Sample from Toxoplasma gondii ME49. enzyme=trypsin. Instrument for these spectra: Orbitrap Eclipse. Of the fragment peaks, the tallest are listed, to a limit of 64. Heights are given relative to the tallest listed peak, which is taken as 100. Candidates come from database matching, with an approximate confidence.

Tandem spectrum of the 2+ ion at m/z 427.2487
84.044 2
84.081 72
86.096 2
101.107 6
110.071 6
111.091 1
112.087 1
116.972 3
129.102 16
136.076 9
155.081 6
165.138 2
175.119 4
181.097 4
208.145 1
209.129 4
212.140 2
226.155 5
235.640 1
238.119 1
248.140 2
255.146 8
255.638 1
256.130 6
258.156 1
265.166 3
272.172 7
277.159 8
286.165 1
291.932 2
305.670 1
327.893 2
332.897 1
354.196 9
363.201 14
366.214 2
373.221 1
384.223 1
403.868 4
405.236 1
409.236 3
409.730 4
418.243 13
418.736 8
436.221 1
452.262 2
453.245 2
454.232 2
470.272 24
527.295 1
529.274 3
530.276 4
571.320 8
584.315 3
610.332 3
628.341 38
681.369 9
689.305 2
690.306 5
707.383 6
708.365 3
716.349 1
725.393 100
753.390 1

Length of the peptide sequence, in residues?
The peptide has 8 residues.

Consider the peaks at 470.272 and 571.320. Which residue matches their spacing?
Measured gap 101.048 versus residue mass 101.048: a match to threonine (T).

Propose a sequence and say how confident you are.
KPGTPTPR (99%)

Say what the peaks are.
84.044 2 n/a
84.081 72 imm K-NH3
86.096 2 n/a
101.107 6 a1
110.071 6 n/a
111.091 1 n/a
112.087 1 imm R-NH3
116.972 3 n/a
129.102 16 n/a
136.076 9 n/a
155.081 6 int(PG)
165.138 2 n/a
175.119 4 y1
181.097 4 n/a
208.145 1 b2-H2O
209.129 4 b2-NH3
212.140 2 n/a
226.155 5 b2
235.640 1 y4++
238.119 1 int(PGT-H2O)
248.140 2 n/a
255.146 8 y2-NH3
255.638 1 n/a
256.130 6 int(PGT)
258.156 1 n/a
265.166 3 b3-H2O
272.172 7 y2
277.159 8 y5-H2O++
286.165 1 y5++
291.932 2 n/a
305.670 1 y6-H2O++
327.893 2 n/a
332.897 1 n/a
354.196 9 y7-H2O++
363.201 14 y7++
366.214 2 b4-H2O
373.221 1 y3
384.223 1 b4
403.868 4 n/a
405.236 1 n/a
409.236 3 n/a
409.730 4 n/a
418.243 13 p-H2O++
418.736 8 p-NH3++
436.221 1 n/a
452.262 2 y4-H2O
453.245 2 y4-NH3
454.232 2 int(PGTPT)
470.272 24 y4
527.295 1 n/a
529.274 3 n/a
530.276 4 n/a
571.320 8 y5
584.315 3 n/a
610.332 3 y6-H2O
628.341 38 y6
681.369 9 n/a
689.305 2 n/a
690.306 5 n/a
707.383 6 y7-H2O
708.365 3 y7-NH3
716.349 1 n/a
725.393 100 y7
753.390 1 n/a

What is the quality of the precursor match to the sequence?
theoretical_mz=427.2482; error=+1.3 ppm.